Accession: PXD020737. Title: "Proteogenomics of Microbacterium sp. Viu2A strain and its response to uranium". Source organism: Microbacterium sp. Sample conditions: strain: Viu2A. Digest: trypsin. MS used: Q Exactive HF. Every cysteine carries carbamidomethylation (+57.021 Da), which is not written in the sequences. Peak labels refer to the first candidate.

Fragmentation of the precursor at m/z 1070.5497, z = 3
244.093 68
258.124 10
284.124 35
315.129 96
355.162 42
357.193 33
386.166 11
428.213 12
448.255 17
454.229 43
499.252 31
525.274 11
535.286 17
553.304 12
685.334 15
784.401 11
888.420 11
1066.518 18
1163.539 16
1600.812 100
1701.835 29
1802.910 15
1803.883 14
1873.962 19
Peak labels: 244.093 (b3); 258.124 (int. AW); 284.124 (int. PAD); 315.129 (b4); 355.162 (int. PADA); 357.193 (int. AWV); 428.213 (b5); 448.255 (y4); 454.229 (int. PADAV); 499.252 (b6); 535.286 (y5); 685.334 (b7); 784.401 (b8); 888.420 (y8); 1163.539 (y11); 1600.812 (y15); 1701.835 (y16); 1802.910 (y17); 1873.962 (y18)
Sequences that fit:
1. DGAAIAWVVPADAVATTPVQIFGAHTDSPGFK (prob. 0.90)
Chemical formula: C147H221N37O44; Theoretical neutral mass: 3208.6193 Da; Error: +2.5 ppm; Matched intensity: 90%; Bonds covered: 14 of 31; Neutral mass: 3208.627 Da; Order not fixed by the main ion series: D1-A3, V9-V14, P18-I21, F22-A24, H25-D27, P29-K32